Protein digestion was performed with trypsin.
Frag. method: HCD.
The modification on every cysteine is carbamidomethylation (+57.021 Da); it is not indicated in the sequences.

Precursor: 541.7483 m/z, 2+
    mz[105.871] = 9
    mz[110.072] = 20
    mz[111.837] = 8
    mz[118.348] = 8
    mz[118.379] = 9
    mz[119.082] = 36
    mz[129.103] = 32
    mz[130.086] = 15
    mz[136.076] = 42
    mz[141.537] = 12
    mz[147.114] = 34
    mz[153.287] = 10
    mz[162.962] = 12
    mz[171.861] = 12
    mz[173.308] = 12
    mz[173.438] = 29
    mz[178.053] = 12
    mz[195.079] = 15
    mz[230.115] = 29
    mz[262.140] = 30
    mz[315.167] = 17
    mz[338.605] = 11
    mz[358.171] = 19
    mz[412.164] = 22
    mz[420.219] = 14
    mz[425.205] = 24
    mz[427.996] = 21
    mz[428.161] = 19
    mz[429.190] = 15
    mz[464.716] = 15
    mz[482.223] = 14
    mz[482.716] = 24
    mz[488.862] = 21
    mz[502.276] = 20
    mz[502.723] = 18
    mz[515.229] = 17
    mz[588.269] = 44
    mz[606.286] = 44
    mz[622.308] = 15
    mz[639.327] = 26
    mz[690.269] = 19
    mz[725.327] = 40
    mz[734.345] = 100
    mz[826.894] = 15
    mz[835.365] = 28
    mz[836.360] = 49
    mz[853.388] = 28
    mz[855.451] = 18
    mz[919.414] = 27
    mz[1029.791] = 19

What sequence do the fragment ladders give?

Precursor neutral mass is 1081.482 Da (m/z 541.7483, charge state 2+).

y ladder (C-terminus first), start = water + proton (19.018):
y1 147.114: +128.096 = K
y2 262.140: +115.026 = D
y3 425.205: +163.065 = Y
y4 588.269: +163.064 = Y
y5 725.327: +137.058 = H
y6 853.388: +128.061 = Q
Last y -> MH+ (whole peptide): 229.10 = a mass that would fit Q + T

b ladder, starting at 1.007 for a proton, read from the N-terminus:
b2 230.115: +229.108 = a mass that would fit Q + T
b3 358.171: +128.056 = Q

Result: [229.108]QHYYDK, incomplete where a mass is shown.

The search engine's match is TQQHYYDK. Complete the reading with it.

Gap 229.108 -> TQ (229.106)
Total: 1081.483 Da calculated, 1081.482 Da from the precursor.

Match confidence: confident
Peak identities:
immonium H: 110.072
y1-H2O: 129.103
y1-NH3: 130.086
immonium Y: 136.076
y1: 147.114
b2: 230.115
y2: 262.140
b3: 358.171
y3: 425.205
int QHY: 429.190
y7-H2O^2: 482.223
y7-NH3^2: 482.716
y4: 588.269
y5: 725.327
y6-NH3: 836.360
y6: 853.388